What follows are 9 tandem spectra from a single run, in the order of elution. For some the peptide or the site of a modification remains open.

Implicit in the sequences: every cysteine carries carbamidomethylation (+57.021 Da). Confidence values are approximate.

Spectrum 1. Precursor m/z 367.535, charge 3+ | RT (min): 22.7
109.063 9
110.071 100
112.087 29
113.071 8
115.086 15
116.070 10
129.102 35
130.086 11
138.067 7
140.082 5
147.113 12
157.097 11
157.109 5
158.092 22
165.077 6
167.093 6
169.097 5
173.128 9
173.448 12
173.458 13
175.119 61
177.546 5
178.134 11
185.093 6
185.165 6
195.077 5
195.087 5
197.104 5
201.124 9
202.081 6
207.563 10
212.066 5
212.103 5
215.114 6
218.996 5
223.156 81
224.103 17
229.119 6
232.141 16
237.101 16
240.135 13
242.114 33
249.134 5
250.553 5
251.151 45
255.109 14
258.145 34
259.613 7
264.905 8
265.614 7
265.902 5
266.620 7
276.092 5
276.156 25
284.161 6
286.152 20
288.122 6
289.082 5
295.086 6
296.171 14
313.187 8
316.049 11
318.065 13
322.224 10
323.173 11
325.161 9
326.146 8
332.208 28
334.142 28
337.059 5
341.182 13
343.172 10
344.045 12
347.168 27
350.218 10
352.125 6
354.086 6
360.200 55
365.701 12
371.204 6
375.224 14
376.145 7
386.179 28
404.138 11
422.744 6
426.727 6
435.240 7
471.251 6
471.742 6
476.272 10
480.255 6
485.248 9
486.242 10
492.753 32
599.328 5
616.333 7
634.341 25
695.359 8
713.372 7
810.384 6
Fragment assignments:
m/z 175.119: y1+
m/z 347.168: y3+
m/z 365.701: y6++
m/z 296.171: y7+++
m/z 371.204: b3+
m/z 485.248: b4+
m/z 157.109: y1-H2O+
m/z 158.092: y1-NH3+
m/z 486.242: y4-NH3+
m/z 599.328: y5-NH3+
m/z 713.372: y6-NH3+
m/z 435.240: y7-NH3++
m/z 492.753: y8-NH3++
m/z 112.087: R-NH3 immonium
Sequences that fit:
- VDRNLRGDR (prob. 0.55)
- none of these (prob. 0.45)

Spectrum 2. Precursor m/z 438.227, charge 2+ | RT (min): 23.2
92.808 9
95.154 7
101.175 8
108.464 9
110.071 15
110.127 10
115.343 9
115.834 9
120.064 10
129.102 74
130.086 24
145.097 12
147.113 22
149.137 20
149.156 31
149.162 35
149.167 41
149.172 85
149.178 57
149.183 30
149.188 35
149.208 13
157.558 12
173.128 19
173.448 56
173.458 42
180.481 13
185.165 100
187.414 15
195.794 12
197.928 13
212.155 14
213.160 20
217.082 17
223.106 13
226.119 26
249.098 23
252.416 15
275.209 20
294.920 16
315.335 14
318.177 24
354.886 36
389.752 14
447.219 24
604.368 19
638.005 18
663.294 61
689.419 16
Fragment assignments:
m/z 147.113: y1+
m/z 318.177: y3+
m/z 447.219: y4+
m/z 663.294: y6+
m/z 213.160: b2+
m/z 129.102: y1-H2O+
m/z 130.086: y1-NH3+
m/z 185.165: a2+
Sequences that fit:
- IVTDEGNK (prob. 0.65)
- none of these (prob. 0.35)

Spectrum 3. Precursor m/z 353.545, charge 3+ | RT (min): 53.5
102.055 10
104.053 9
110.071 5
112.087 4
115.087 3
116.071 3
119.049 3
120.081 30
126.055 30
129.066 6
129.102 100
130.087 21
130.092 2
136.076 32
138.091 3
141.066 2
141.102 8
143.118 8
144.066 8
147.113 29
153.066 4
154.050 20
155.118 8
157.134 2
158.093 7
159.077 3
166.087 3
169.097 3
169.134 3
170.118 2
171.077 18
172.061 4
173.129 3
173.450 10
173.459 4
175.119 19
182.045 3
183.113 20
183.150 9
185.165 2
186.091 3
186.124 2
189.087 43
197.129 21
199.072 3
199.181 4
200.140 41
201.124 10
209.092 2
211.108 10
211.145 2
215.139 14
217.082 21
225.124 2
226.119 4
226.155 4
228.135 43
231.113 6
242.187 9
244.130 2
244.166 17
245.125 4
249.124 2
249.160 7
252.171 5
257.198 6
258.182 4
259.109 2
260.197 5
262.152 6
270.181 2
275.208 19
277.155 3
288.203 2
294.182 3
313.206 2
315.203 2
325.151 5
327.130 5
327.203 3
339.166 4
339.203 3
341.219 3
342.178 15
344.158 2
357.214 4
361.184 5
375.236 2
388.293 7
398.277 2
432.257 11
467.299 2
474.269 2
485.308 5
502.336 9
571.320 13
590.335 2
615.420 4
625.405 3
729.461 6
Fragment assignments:
m/z 147.113: y1+
m/z 275.208: y2+
m/z 388.293: y3+
m/z 502.336: y4+
m/z 615.420: y5+
m/z 729.461: y6+
m/z 217.082: b2+
m/z 129.102: y1-H2O+
m/z 130.087: y1-NH3+
m/z 257.198: y2-H2O+
m/z 258.182: y2-NH3+
m/z 485.308: y4-NH3+
m/z 199.072: b2-H2O+
m/z 189.087: a2+
m/z 102.055: E immonium
Sequences that fit:
- SEININIKK (prob. 0.99)
PTMs: none
Formula: C46H83N13O15
Order not fixed by the main ion series: S1-E2

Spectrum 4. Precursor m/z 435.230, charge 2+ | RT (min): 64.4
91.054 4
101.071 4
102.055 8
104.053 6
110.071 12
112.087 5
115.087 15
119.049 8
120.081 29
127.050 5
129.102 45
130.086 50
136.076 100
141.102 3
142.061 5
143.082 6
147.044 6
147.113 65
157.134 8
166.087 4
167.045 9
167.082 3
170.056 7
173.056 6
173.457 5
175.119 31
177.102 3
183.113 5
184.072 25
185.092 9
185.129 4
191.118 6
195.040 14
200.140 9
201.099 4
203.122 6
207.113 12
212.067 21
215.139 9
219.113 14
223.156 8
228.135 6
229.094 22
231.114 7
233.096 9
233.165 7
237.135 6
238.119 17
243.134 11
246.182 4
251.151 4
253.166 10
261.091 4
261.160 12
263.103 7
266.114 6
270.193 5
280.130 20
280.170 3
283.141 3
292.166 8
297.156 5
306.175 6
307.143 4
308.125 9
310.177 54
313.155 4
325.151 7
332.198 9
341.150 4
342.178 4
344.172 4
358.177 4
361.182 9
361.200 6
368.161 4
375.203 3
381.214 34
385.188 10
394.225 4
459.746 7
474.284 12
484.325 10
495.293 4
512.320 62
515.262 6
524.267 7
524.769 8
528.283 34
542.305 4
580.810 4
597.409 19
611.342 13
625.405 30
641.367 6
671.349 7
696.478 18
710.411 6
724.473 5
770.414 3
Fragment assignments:
m/z 147.113: y1+
m/z 310.177: y2+
m/z 381.214: y3+
m/z 528.283: y4+
m/z 641.367: y5+
m/z 229.094: b2+
m/z 342.178: b3+
m/z 129.102: y1-H2O+
m/z 130.086: y1-NH3+
m/z 292.166: y2-H2O+
m/z 212.067: b2-NH3+
m/z 325.151: b3-NH3+
m/z 201.099: a2+
m/z 332.198: internal IFA
m/z 375.203: internal NIF
m/z 120.081: F immonium
m/z 136.076: Y immonium
Sequences that fit:
- NNIFAYK (prob. 0.80)
- none of these (prob. 0.20)

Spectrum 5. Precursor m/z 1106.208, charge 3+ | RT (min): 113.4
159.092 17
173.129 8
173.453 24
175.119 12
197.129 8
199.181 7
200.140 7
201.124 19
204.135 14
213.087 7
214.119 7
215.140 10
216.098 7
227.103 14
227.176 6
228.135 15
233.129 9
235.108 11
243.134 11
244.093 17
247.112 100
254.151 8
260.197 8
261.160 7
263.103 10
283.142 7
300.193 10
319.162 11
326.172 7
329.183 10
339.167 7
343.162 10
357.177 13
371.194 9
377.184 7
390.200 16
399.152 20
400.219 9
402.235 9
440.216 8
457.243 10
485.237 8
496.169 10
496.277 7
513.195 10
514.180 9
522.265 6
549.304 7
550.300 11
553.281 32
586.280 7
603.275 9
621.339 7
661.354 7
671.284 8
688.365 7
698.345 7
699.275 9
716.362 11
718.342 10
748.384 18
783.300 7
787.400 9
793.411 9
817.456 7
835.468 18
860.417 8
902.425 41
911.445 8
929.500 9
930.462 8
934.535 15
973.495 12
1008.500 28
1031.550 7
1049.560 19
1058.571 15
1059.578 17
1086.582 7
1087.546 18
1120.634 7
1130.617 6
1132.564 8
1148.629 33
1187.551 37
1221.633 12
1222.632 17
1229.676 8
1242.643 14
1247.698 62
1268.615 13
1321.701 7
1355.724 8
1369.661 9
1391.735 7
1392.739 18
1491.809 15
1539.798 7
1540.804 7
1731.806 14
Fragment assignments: no assignments
Sequences that fit: not identified

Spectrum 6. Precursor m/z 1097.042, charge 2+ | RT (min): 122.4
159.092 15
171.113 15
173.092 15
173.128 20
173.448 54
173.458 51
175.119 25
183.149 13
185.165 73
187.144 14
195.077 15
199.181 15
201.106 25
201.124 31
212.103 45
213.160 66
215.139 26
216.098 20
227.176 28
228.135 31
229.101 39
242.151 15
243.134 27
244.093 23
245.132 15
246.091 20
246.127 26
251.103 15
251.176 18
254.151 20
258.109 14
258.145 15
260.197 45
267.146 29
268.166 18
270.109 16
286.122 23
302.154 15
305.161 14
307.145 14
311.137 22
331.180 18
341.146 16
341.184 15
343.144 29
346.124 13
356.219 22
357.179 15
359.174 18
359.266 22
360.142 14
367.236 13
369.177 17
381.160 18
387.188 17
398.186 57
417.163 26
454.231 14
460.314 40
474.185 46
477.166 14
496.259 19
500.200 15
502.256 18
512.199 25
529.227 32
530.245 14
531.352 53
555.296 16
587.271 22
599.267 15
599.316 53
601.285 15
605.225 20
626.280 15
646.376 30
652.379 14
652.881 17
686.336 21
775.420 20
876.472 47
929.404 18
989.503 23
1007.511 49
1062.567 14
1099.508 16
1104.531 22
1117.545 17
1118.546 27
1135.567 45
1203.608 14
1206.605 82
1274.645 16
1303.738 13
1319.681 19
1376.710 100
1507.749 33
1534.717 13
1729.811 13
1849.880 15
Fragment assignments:
m/z 260.197: y2+
m/z 359.266: y3+
m/z 460.314: y4+
m/z 531.352: y5+
m/z 646.376: y6+
m/z 775.420: y7+
m/z 876.472: y8+
m/z 1007.511: y9+
m/z 1135.567: y10+
m/z 1206.605: y11+
m/z 1319.681: y12+
m/z 1376.710: y13+
m/z 1507.749: y14+
m/z 1849.880: y18+
m/z 213.160: b2+
m/z 555.296: b6+
m/z 686.336: b7+
m/z 989.503: y9-H2O+
m/z 1118.546: y10-NH3+
m/z 185.165: a2+
m/z 212.103: internal GGP
m/z 242.151: internal GLA
m/z 246.091: internal MGG
m/z 286.122: internal GPM
m/z 302.154: internal MGL
m/z 343.144: internal MGGP
m/z 346.124: internal TED
m/z 360.142: internal PMM
m/z 387.188: internal DATV
m/z 417.163: internal GPMM
m/z 477.166: internal MTED
m/z 530.245: internal PMMGL
m/z 601.285: internal PMMGLA
Sequences that fit:
- LVMGGPMMGLAQMTEDATVIK (prob. 0.99)
PTMs: none
Formula: C93H161N23O29S4
Order not fixed by the main ion series: L1-V2, G4-P6, I20-K21

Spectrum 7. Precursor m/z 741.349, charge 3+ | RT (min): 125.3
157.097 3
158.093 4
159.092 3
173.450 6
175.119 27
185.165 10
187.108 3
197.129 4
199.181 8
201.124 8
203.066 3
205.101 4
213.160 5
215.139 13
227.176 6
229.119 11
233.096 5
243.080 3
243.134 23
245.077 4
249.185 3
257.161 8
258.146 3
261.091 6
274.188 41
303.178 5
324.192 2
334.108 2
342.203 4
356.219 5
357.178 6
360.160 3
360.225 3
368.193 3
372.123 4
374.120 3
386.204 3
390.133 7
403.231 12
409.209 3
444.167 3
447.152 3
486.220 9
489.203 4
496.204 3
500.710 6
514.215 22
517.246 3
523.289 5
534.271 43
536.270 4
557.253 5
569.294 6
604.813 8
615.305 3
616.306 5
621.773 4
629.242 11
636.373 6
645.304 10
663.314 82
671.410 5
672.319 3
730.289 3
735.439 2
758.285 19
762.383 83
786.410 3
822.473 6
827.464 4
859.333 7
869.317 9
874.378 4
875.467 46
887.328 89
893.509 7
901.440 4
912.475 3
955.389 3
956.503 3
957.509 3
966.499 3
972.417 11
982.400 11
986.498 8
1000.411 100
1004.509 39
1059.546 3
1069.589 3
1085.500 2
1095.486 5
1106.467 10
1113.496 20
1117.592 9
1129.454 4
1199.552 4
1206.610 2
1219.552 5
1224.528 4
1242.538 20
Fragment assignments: no assignments
Sequences that fit: no peptide assigned

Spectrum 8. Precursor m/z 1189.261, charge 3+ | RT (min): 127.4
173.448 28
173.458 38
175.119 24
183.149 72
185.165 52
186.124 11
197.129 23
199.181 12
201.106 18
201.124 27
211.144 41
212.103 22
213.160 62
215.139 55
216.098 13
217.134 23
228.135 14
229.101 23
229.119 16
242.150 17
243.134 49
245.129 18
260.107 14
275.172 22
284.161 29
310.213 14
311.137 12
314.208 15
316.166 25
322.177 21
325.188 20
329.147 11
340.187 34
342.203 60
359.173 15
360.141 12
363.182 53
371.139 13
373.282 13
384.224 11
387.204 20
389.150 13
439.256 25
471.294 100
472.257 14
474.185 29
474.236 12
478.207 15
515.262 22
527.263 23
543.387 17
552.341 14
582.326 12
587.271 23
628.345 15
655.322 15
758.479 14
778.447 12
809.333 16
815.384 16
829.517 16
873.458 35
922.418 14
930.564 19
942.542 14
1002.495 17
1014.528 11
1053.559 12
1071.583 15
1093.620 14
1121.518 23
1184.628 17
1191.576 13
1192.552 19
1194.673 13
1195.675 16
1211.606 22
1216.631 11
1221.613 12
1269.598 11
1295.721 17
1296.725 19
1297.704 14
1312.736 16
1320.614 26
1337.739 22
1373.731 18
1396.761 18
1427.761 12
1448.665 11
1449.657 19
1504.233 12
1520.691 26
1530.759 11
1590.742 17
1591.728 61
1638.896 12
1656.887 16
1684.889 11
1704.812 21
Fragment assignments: no assignments
Sequences that fit: unknown

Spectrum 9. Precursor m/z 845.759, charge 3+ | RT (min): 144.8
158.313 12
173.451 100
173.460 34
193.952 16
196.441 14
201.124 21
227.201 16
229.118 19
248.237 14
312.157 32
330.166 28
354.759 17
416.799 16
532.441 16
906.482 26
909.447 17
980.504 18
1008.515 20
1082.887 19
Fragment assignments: no assignments
Sequences that fit: not identified

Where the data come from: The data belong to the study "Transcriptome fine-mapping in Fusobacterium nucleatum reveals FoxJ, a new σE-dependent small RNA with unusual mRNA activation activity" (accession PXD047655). Sample from Fusobacterium nucleatum subsp. nucleatum ATCC 23726. Experimental condition: strain: ATCC 23726; material: cells; genome: NZ_CP028109.1. Digestion protease: trypsin. Measured on Orbitrap Fusion (HCD).